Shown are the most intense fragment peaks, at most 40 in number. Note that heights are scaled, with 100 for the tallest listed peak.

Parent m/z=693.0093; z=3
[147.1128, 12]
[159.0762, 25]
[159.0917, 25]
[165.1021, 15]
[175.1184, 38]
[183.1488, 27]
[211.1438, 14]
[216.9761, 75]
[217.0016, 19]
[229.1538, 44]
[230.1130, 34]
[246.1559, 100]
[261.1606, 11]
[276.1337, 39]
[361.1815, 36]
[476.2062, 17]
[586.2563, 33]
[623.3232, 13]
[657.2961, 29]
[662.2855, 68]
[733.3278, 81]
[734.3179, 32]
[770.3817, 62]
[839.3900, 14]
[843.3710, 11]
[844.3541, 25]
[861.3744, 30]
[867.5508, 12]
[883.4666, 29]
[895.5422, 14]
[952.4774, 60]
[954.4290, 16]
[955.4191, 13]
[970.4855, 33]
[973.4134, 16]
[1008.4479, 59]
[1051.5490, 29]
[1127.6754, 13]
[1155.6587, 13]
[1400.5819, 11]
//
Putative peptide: FSDHVALLSVFQAWDDAR
Reliability: 99%
Error: -0.2 ppm; Explained intensity: 64%; Bond coverage: 13 of 17; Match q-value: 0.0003; From protein: ATP-dependent RNA helicase A (DHX9, Q08211); Taxon: Homo sapiens; Precursor neutral mass: 2076.006 Da
Fragment assignments:
Imm-W: 159.0917
y1: 175.1184
y2: 246.1559
internal-FQ: 276.1337
y3: 361.1815
y4: 476.2062
b5: 586.2563
b6: 657.2961
y5: 662.2855
y6: 733.3278
b7: 770.3817
y7-H2O: 843.3710
y7-NH3: 844.3541
y7: 861.3744
b8: 883.4666
b9-H2O: 952.4774
b9: 970.4855
y8: 1008.4479
b10-H2O: 1051.5490

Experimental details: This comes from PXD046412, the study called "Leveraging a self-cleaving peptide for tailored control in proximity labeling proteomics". The sample was prepared from Homo sapiens. The study tests a T2A self-cleaving peptide and a non-cleavable mutant as matched controls for TurboID proximity labeling, so that the protein of interest is present in both experimental and control setups. It is applied to find interactors of the glucocorticoid receptor and the SARS-CoV-2 nucleocapsid and NSP7 proteins in doxycycline-inducible human cells. Experimental condition: material: cells; extract: streptavidin pull-down of biotinylated proteins. Cleaved with trypsin. MS/MS acquired on Q Exactive HF. Processing: isotope clusters collapsed and converted to charge 1; other peaks left as measured.